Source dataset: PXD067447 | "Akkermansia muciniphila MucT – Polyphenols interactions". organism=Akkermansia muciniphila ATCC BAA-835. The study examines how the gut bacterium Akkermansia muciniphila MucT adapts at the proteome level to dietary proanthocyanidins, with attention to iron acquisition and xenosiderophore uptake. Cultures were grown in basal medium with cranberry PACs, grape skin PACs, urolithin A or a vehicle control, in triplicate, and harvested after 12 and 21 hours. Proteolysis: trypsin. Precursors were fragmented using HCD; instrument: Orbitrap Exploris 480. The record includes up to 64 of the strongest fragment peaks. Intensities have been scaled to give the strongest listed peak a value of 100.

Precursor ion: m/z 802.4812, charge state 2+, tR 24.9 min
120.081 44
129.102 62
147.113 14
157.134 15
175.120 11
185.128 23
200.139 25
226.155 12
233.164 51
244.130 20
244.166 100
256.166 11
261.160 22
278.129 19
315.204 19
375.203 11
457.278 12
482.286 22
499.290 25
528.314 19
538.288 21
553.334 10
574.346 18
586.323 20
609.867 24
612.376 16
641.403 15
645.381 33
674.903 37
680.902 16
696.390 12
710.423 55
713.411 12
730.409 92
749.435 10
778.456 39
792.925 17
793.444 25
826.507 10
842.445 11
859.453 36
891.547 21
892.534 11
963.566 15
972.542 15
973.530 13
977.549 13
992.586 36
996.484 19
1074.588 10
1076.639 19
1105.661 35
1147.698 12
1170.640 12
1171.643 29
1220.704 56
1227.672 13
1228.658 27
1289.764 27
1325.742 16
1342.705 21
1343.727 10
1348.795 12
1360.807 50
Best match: ALAKDLTLHIAAAAPK, probability 99%
Modified residues: none
Formula: C73H126N20O20
Monoisotopic mass: 1602.9457 Da
Precursor error: +1.3 ppm
Explained intensity: 62%
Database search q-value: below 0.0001
From protein: Elongation factor Ts (tsf, B2UPX5)
Taxon: Akkermansia muciniphila
Precursor neutral mass: 1602.948 Da
Residues the ladder does not order: A1-L2
Interpreted peaks:
120.081 44 ?
129.102 62 y1-H2O
147.113 14 y1
157.134 15 a2
175.120 11 ?
185.128 23 b2
200.139 25 internal AK
226.155 12 y2-H2O
233.164 51 ?
244.130 20 internal KD
244.166 100 y2
256.166 11 b3
261.160 22 ?
278.129 19 ?
315.204 19 y3
375.203 11 ?
457.278 12 y5
482.286 22 b9^2
499.290 25 b5
528.314 19 y6
538.288 21 ?
553.334 10 y11^2
574.346 18 b11^2
586.323 20 ?
609.867 24 b12^2
612.376 16 b6
641.403 15 y7
645.381 33 b13^2
674.903 37 y13^2
680.902 16 b14^2
696.390 12 b7-NH3
710.423 55 y14^2
713.411 12 b7
730.409 92 ?
749.435 10 ?
778.456 39 y8
792.925 17 ?
793.444 25 ?
826.507 10 b8
842.445 11 ?
859.453 36 ?
891.547 21 y9
892.534 11 ?
963.566 15 b9
972.542 15 ?
973.530 13 ?
977.549 13 ?
992.586 36 y10
996.484 19 ?
1074.588 10 ?
1076.639 19 b10
1105.661 35 y11
1147.698 12 b11
1170.640 12 ?
1171.643 29 ?
1220.704 56 y12
1227.672 13 ?
1228.658 27 ?
1289.764 27 b13
1325.742 16 ?
1342.705 21 ?
1343.727 10 ?
1348.795 12 y13
1360.807 50 b14
Likely co-fragmented peptide: FINGPTLEPGGTATVK (2+, m/z 801.43): b2 = 261.160, b3 = 375.203, y8 = 730.409, y9 = 859.453, y10 = 972.542, y12 = 1170.640